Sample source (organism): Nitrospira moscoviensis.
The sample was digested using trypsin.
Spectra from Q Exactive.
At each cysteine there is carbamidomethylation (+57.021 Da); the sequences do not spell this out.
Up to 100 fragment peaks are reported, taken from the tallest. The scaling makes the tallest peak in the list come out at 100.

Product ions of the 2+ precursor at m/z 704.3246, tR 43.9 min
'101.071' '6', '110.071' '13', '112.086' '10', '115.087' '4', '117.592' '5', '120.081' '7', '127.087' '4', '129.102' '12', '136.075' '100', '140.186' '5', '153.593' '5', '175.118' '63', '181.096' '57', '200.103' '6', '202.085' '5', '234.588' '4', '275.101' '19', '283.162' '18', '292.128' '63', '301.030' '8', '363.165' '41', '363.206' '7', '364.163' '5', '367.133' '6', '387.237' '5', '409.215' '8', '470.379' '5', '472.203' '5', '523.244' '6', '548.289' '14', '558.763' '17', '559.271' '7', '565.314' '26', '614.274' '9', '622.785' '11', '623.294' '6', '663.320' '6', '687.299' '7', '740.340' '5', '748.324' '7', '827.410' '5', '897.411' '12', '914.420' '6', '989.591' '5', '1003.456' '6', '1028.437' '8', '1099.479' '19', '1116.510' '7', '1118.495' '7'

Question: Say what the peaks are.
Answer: 175.118 -> y1, 565.314 -> y4, 827.410 -> y6, 523.244 -> y8^2, 1116.510 -> y9, 558.763 -> y9^2, 622.785 -> y10^2, 292.128 -> b2, 363.165 -> b3, 548.289 -> y4-NH3, 663.320 -> y5-NH3, 897.411 -> y7-NH3, 1028.437 -> y8-NH3, 1099.479 -> y9-NH3, 614.274 -> y10-NH3^2, 275.101 -> b2-NH3, 200.103 -> int. QA, 101.071 -> imm Q, 112.086 -> imm R-NH3, 120.081 -> imm F, 136.075 -> imm Y

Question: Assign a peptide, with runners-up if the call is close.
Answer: YQAMSFDAYRR
Conf.: 0.99

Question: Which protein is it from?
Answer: NmrA-like family domain-containing protein 1 (NMRAL, A0A0K2GHQ7), residues 250 to 260.

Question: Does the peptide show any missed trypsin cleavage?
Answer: Uncut after R10; total 1.

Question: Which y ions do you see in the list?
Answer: y1, y4, y6, y8, y9 and y10.